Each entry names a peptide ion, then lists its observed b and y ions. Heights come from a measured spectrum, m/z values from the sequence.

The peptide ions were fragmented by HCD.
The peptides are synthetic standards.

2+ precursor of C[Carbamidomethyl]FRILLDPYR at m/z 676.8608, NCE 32
(175.12 170) [y1] (308.11 10) [b2] (435.24 999) [y3] (464.21 30) [b3] (663.35 20) [y5] (776.43 20) [y6] (803.46 20) [b6] (889.51 20) [y7] (918.49 819) [b7] (1178.60 20) [b9]

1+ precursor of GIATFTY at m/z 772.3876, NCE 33
(171.11 749) [b2] (182.08 230) [y1] (242.15 679) [b3] (283.13 999) [y2] (343.20 450) [b4] (430.20 150) [y3] (490.27 80) [b5]

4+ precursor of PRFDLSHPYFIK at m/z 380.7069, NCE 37
(127.58 30) [b2++] (147.11 599) [y1] (254.16 649) [b2] (258.63 420) [b4++] (260.20 400) [y2] (285.15 20) [b7+++] (334.19 110) [y5++] (358.69 30) [b6++] (401.23 60) [b3] (402.72 10) [y6++]
(407.27 250) [y3] (427.22 280) [b7++] (475.75 50) [b8++] (516.26 999) [b4] (557.28 20) [b9++] (570.33 230) [y4] (629.34 190) [b5] (667.38 140) [y5] (716.37 390) [b6] (853.43 230) [b7]

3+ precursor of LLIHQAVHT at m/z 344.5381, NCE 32
(120.07 140) [y1] (227.18 130) [b2] (257.12 729) [y2] (346.68 999) [y6++] (356.19 90) [y3] (403.22 150) [y7++] (427.23 240) [y4] (459.76 30) [y8++] (555.29 330) [y5] (692.35 350) [y6]

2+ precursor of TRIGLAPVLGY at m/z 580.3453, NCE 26
(182.08 509) [y1] (239.10 999) [y2] (258.16 30) [b2] (352.19 460) [y3] (355.22 440) [b7++] (371.24 10) [b3] (404.76 280) [b8++] (461.30 310) [b9++] (489.81 340) [b10++] (541.35 90) [b5]
(548.31 250) [y5] (612.38 360) [b6] (619.34 50) [y6] (808.50 729) [b8] (902.53 10) [y9] (921.59 490) [b9] (978.61 190) [b10]

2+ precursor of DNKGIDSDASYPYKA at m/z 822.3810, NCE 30
(218.15 451) [y2] (230.08 64) [b2] (358.17 97) [b3] (381.21 129) [y3] (415.19 242) [b4] (478.27 999) [y4] (528.28 210) [b5] (583.75 48) [b11++] (632.28 32) [b12++] (641.33 177) [y5]
(643.30 145) [b6] (707.85 290) [y13++] (713.81 81) [b13++] (728.36 81) [y6] (730.34 48) [b7] (764.87 242) [y14++] (799.40 177) [y7] (845.36 64) [b8] (914.43 48) [y8] (916.40 48) [b9]
(1001.46 226) [y9] (1003.43 81) [b10] (1116.48 387) [y10] (1166.50 210) [b11] (1229.57 145) [y11] (1286.59 628) [y12] (1414.68 32) [y13] (1426.61 97) [b13]

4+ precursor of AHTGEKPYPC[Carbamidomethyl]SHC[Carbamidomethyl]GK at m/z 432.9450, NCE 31
(147.11 130) [y1] (204.13 70) [y2] (209.10 809) [b2] (294.63 40) [y5++] (310.15 120) [b3] (361.19 50) [b7++] (364.16 260) [y3] (367.17 50) [b4] (369.16 230) [y9+++] (423.17 999) [y7++]
(442.72 90) [b8++] (491.24 30) [b9++] (496.22 170) [b5] (501.22 190) [y4] (504.70 190) [y8++] (507.56 130) [y13+++] (553.23 160) [y9++] (588.26 240) [y5] (617.28 70) [y10++] (710.31 60) [y12++]
(748.29 190) [y6] (845.34 669) [y7] (1008.40 70) [y8] (1105.46 80) [y9]